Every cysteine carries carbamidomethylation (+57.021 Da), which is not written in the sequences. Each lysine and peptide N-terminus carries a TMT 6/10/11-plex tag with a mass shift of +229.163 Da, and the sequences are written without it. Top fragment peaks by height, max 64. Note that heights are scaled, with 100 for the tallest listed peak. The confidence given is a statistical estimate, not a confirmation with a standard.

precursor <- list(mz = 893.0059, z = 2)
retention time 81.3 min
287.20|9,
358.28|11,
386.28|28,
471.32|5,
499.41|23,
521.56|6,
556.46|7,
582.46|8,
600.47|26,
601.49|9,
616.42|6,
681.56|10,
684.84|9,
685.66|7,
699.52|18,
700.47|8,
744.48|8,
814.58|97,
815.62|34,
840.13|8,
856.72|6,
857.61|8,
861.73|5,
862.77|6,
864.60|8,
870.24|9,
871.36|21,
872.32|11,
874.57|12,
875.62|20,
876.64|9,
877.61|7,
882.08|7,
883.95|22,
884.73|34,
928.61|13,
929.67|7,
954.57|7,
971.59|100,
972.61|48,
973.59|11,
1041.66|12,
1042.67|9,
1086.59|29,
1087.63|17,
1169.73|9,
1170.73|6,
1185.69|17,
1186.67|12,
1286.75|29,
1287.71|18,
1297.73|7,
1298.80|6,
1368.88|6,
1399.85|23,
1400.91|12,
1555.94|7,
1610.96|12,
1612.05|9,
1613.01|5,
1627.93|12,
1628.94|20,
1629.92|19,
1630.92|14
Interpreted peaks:
971.59 → y8
814.58 → b6
972.61 → y8 iso1
815.62 → b6 iso1
1086.59 → y9
1286.75 → y11
386.28 → b2
600.47 → b4
1399.85 → y12
499.41 → b3
883.95 → prec-H2O^2
699.52 → b5
1287.71 → y11 iso1
1185.69 → y10
1087.63 → y9 iso1
928.61 → b7
1041.66 → b8
1400.91 → y12 iso1
1186.67 → y10 iso1
1610.96 → b13
358.28 → a2
681.56 → b5-H2O
1169.73 → b9
1042.67 → b8 iso1
1612.05 → b13 iso1
287.20 → b1 or y2-NH3
601.49 → b4 iso1
857.61 → y7
744.48 → y6
582.46 → b4-H2O
929.67 → b7 iso1
954.57 → y8-NH3
1297.73 → b10
1170.73 → b9 iso1
1298.80 → b10 iso1
616.42 → y5
1368.88 → b11
Best match: GVLTVDNLQQALER
Confidence in the match: 99%
Modifications: only the fixed ones
Molecular formula: C74[13C]4H134N21[15N]O25
Mass error: -1.3 ppm
Share of listed intensity explained: 71%
Bond coverage: 11 of 13
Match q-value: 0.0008
Protein match: 6,7-dimethyl-8-ribityllumazine synthase (ribH, Q31KZ5)
Position in protein: 119-132
Taxon: Synechococcus elongatus
Neutral mass: 1783.997 Da

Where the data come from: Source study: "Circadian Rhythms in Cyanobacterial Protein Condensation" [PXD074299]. The sample was prepared from Synechococcus elongatus PCC 7942 = FACHB-805. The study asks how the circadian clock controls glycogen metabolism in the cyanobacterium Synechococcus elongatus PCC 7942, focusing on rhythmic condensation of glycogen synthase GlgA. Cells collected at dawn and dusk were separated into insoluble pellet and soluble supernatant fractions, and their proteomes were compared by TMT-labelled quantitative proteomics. Sample conditions: strain: PCC 7942; time: dawn; extract: insoluble pellet fraction. Digestion enzyme: trypsin. The fragmentation method was CID, and the measurements were made on Orbitrap Fusion Lumos. MS2 resolution: low (0.5 m/z tolerance).